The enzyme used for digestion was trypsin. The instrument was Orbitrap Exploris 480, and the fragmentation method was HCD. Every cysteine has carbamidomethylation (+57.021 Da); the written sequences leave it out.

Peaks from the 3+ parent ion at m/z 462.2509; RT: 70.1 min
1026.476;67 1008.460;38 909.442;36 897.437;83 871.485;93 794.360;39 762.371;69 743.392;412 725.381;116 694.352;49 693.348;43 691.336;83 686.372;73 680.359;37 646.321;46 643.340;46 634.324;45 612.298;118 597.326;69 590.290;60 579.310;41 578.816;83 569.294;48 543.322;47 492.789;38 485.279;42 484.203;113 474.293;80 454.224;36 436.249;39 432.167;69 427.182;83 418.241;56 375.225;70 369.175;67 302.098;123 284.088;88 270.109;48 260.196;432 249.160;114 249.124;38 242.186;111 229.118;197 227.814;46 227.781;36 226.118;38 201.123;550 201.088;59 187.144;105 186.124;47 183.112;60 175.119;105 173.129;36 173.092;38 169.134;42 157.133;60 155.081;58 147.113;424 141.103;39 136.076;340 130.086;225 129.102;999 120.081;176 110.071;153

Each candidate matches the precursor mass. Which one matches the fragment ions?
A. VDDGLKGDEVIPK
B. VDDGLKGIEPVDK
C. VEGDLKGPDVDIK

VEGDLKGPDVDIK, candidate C.

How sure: very high, 99%
Ions assigned:
| m/z | ion |
|---|---|
| 129.102 | y1-H2O |
| 130.086 | y1-NH3 |
| 147.113 | y1 |
| 201.123 | a2 |
| 229.118 | b2 |
| 242.186 | y2-H2O |
| 260.196 | y2 |
| 270.109 | int. GPD |
| 284.088 | int. EGD-H2O |
| 302.098 | int. EGD |
| 369.175 | int. GPDV |
| 375.225 | y3 |
| 427.182 | int. PDVD |
| 436.249 | y8++ |
| 474.293 | y4 |
| 492.789 | y9++ |
| 578.816 | y11++ |
| 634.324 | y12-H2O++ |
| 643.340 | y12++ |
| 686.372 | y6 |
| 725.381 | y7-H2O |
| 743.392 | y7 |
| 871.485 | y8 |